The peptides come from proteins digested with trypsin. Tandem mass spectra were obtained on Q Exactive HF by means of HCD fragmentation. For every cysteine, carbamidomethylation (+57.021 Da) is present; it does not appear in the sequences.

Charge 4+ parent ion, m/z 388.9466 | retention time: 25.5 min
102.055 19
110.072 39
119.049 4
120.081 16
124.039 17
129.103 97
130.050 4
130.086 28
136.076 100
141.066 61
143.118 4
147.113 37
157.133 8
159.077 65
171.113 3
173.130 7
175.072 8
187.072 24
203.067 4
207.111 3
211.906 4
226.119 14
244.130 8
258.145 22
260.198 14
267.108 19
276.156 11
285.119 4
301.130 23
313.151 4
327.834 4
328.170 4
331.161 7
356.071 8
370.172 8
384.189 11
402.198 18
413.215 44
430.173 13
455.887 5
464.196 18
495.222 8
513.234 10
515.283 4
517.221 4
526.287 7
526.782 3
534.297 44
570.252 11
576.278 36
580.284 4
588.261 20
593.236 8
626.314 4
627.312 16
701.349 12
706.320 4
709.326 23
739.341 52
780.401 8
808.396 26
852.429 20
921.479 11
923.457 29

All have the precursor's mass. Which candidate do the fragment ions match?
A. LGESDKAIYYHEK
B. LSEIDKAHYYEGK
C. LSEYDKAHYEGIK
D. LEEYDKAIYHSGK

A, LGESDKAIYYHEK. b and y ions that find a matching peak: 13 for A, 1 for B, 2 for C and 1 for D.

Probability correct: 0.99
Fragment matches:
y(1)+	147.113
y(2)+	276.156
y(3)+	413.215
y(3)++	207.111
y(4)+	576.278
y(5)+	739.341
y(5)++	370.172
y(6)+	852.429
y(7)+	923.457
y(8)++	526.287
y(10)++	627.312
b(2)+	171.113
b(7)+	701.349
y(1)-H2O+	129.103
y(1)-NH3+	130.086
y(2)-H2O+	258.145
a(2)+	143.118
int. GE-CO	159.077
int. SD-CO	175.072
int. GE	187.072
int. SD	203.067
int. DK	244.130
int. HE	267.108
int. YH	301.130
int. SDK-H2O	313.151
int. SDK	331.161
int. SDKA	402.198
int. YHE	430.173
int. YYH	464.196
int. YYHE	593.236
imm E	102.055
imm H	110.072
imm Y	136.076